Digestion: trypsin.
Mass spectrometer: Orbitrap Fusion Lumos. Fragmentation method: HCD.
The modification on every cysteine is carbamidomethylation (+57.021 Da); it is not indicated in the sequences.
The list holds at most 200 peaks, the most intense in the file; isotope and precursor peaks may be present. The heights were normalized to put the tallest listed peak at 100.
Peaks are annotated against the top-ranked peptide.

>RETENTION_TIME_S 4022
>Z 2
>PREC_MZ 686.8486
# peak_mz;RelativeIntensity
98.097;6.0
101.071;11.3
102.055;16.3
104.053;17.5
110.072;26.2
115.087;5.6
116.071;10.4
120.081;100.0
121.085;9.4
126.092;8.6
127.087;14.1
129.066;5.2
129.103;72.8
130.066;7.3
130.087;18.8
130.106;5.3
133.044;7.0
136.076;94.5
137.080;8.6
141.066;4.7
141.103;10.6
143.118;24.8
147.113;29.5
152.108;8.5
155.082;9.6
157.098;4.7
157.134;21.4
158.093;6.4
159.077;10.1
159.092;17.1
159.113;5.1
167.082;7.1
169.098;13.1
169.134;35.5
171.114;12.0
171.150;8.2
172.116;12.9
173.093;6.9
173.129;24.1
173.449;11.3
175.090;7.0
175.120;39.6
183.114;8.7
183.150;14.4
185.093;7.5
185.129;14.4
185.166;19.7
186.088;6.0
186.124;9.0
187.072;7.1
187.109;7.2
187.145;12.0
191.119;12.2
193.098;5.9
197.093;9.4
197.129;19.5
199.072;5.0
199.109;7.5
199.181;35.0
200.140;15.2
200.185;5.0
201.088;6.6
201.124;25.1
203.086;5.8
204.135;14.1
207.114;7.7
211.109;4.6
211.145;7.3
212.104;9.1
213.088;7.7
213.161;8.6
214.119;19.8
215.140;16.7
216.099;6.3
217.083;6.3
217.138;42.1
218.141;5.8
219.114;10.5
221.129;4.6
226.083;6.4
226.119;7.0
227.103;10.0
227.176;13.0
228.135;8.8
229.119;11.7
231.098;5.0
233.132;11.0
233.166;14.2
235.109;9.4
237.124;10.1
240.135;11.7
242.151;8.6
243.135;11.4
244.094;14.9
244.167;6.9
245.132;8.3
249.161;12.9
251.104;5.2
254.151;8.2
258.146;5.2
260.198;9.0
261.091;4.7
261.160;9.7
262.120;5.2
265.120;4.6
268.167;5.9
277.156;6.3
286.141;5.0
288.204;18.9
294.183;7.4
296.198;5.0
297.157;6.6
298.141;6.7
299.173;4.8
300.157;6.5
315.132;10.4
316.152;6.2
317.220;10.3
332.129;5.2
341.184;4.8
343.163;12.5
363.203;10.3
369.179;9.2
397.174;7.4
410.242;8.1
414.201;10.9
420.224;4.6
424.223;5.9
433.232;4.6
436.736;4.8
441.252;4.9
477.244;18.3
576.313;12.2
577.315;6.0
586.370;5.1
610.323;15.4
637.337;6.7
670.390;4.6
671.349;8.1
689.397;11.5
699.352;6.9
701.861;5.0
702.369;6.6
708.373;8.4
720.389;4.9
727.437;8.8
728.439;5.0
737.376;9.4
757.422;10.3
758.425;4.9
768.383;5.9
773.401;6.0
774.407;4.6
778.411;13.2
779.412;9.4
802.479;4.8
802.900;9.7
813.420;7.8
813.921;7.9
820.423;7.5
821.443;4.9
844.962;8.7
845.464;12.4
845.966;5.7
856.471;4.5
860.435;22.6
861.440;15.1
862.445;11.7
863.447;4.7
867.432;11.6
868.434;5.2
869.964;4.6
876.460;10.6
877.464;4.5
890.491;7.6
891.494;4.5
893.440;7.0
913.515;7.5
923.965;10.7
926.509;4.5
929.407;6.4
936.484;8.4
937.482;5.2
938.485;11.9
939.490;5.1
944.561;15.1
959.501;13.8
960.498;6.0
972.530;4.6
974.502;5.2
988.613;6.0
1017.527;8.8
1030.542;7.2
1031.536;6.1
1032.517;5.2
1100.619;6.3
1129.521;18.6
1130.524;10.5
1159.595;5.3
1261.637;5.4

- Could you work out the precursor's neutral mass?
  The neutral mass is 1371.683 Da, from (m/z − 1.00728) × 2.

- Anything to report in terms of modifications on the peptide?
  Modifications to report: none.

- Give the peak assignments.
  102.06,imm E
120.08,imm F
121.09,imm F M+1
129.10,y1-H2O
130.09,y1-NH3
130.11,y1-H2O M+1
147.11,y1
186.12,a2
197.09,b2-NH3
214.12,b2
277.16,y2-NH3
294.18,y2
343.16,b3
397.17,b4-NH3
414.20,b4
424.22,y3-NH3
441.25,y3
702.37,y5
773.40,y6
774.41,y6 M+1
860.44,y7
861.44,y7 M+1
862.45,y7 M+2
863.45,y7 M+3
959.50,y8
960.50,y8 M+1
1030.54,y9

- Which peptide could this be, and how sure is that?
  1. VNEAVSAFNFFK - almost certain

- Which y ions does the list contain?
  y1, y2, y3, y5, y6, y7, y8 and y9.

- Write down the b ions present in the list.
  b2, b3 and b4.

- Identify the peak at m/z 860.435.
  Assignment for m/z 860.435: y7, i.e. the last 7 residues (SAFNFFK), charge 1+.

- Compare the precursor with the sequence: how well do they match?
  The computed m/z is 686.8484; the error is therefore +0.3 ppm.